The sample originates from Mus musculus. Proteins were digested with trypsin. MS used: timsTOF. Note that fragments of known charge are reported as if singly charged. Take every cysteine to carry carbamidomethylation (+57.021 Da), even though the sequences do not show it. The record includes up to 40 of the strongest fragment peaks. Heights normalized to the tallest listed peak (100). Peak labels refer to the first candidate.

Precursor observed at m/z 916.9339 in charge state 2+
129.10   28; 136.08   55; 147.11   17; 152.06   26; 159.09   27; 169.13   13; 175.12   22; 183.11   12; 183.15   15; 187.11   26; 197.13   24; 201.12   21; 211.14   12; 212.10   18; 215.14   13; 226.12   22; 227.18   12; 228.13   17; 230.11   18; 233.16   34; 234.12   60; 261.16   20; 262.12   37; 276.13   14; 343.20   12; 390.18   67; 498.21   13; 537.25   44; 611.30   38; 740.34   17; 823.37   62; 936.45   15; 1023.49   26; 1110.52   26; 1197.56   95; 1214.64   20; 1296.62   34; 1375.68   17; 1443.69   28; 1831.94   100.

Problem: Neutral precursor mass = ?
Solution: 1831.853 Da, obtained as 2 × (m/z − 1.00728).

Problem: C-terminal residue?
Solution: The residue is arginine (R).

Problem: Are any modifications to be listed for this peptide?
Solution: Negative.

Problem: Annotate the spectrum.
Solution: 175.12: y1 +R, 498.21: y3 +CY, 611.30: y4 +I, 823.37: y6 +PD, 936.45: y7 +L, 1023.49: y8 +S, 1110.52: y9 +S, 1197.56: y10 +S, 1296.62: y11 +V, 1443.69: y12 +F, 262.12: b3 +GGF, 390.18: b4 +Q, 537.25: b5 +F, 234.12: a3, 183.11: internal-SL-H2O, 183.15: internal-LP-CO, 187.11: internal-VS, 201.12: internal-SL, 211.14: internal-LP, 276.13: internal-FQ, 136.08: immonium Y

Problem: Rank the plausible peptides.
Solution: {"GGFQFVSSSLPDICYR": 0.99}

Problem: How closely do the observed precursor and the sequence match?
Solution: theoretical_mz=916.9354; error=-1.7 ppm.

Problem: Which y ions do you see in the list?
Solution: y1, y3, y4, y6, y7, y8, y9, y10, y11 and y12.